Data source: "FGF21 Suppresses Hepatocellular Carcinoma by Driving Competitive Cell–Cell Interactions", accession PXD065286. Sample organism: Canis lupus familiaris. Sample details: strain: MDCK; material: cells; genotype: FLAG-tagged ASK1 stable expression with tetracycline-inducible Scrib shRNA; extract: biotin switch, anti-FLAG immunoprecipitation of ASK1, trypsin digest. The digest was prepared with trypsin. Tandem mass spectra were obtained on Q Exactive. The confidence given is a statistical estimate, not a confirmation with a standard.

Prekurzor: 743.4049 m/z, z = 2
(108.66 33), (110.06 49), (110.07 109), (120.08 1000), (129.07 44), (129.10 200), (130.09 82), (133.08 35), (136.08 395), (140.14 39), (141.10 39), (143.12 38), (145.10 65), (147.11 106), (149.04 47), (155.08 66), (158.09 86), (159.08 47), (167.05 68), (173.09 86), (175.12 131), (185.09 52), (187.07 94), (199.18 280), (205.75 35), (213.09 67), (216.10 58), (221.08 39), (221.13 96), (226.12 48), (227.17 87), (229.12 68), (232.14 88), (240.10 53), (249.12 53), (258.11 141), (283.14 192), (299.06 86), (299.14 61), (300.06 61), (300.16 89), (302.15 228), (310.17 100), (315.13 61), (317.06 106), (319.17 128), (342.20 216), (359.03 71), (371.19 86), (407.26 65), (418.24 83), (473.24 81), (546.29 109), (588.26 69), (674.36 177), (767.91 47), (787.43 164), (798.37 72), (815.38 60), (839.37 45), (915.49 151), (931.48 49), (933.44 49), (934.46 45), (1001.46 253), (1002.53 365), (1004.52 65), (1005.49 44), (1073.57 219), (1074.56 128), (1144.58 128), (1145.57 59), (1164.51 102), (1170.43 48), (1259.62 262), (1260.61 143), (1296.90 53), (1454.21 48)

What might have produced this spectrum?
* LLDAASQLQQVSGR (confidence 0.99)

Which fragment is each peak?
158.09 is y1-NH3+ | 175.12 is y1+ | 199.18 is a2+ | 227.17 is b2+ | 232.14 is y2+ | 258.11 is DAA internal | 300.16 is LDA internal | 302.15 is y3-NH3+ | 319.17 is y3+ | 342.20 is b3+ | 371.19 is LDAA internal | 418.24 is y4+ | 546.29 is y5+ | 674.36 is y6+ | 787.43 is y7+ | 915.49 is y8+ | 1002.53 is y9+ | 1073.57 is y10+ | 1259.62 is y12+

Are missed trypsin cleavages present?
None present.